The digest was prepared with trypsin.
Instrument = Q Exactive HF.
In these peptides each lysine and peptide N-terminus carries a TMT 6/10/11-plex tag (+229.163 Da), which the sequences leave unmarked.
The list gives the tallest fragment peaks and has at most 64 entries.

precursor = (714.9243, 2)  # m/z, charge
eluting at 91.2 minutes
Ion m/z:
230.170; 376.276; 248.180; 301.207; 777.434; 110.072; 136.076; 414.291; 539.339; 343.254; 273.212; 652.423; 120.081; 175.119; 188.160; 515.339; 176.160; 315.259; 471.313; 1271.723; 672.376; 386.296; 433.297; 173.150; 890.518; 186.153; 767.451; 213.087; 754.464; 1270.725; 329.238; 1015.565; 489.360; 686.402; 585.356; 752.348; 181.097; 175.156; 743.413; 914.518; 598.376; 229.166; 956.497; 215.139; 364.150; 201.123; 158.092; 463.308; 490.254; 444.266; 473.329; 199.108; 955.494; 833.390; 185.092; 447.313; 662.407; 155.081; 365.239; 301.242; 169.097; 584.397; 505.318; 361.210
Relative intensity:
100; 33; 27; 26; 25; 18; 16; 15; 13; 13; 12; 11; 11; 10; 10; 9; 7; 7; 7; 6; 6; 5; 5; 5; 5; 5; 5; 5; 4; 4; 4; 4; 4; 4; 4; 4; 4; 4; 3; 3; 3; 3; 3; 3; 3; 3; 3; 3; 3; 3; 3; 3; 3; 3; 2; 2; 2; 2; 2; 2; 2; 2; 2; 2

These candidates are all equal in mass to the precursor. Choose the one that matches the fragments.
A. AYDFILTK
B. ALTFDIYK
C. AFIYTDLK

Answer: B, ALTFDIYK.

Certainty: confident, 99%
Annotated peaks:
376.276 y1
539.339 y2
652.423 y3
767.451 y4
914.518 y5
1015.565 y6
301.207 b1
414.291 b2
515.339 b3
662.407 b4
777.434 b5
890.518 b6
273.212 a1
386.296 a2
364.150 internal-TFD
120.081 F immonium
136.076 Y immonium
230.170 whole tag